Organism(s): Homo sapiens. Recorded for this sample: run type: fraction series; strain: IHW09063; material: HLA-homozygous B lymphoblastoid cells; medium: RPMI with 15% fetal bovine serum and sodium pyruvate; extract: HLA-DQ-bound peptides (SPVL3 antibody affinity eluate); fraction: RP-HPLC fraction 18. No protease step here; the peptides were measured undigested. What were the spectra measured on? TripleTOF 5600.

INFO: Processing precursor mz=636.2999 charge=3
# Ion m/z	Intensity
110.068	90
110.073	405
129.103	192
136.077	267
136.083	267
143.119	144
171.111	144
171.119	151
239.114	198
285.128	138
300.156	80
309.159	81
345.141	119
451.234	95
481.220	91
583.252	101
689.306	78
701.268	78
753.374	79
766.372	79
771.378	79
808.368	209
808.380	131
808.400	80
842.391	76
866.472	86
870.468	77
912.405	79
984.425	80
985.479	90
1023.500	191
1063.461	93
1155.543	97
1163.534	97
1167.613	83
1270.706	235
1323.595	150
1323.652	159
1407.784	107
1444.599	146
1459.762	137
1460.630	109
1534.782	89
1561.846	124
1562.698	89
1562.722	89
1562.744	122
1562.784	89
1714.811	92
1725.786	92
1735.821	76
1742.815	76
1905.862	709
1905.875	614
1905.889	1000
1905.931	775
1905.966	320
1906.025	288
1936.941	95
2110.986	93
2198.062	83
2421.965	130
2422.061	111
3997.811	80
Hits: {"VAEFHGTKDNPQTHYY": "secure, 99%"}
Precursor error: +7.0 ppm; Bonds covered: 10 of 15; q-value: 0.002; Residues whose order the peaks leave open: V1-A2, G6-K8, P11-Q12, T13-H14
Explained peaks: H immonium at 110.073, Y immonium at 136.077, a2 at 143.119, b2 at 171.111, b3 at 300.156, y2 at 345.141, y4 at 583.252, y6 at 808.368, b8 at 870.468, b9 at 985.479, y11 at 1323.595, y12 at 1460.630, b14 at 1562.744, b15 at 1725.786